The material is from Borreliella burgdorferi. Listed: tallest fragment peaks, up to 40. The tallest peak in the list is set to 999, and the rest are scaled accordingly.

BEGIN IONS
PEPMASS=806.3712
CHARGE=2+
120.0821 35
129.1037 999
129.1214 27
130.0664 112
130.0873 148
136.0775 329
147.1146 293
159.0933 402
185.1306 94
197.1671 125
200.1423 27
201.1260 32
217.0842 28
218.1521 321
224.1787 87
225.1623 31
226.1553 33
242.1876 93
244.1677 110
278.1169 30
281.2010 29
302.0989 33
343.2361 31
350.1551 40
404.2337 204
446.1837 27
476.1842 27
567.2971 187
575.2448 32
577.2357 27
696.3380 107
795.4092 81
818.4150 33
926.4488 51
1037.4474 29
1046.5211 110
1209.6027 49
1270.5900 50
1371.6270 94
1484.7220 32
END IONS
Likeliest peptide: (pyro)-ELTSEQM(ox)VEYWAK
How sure: 99%
Molecular formula: C72H106N16O24S | Calculated monoisotopic mass: 1610.7287 Da | Intensity explained: 69% | Measured neutral mass: 1610.728 Da
Peak labels:
| m/z | ion |
|---|---|
| 129.10 | y1-H2O |
| 130.09 | y1-NH3 |
| 136.08 | Y immonium |
| 147.11 | y1 |
| 159.09 | W immonium |
| 200.14 | y2-H2O |
| 201.13 | y2-NH3 |
| 217.08 | internal SE |
| 218.15 | y2 |
| 350.16 | internal YW |
| 404.23 | y3 |
| 567.30 | y4 |
| 696.34 | y5 |
| 795.41 | y6 |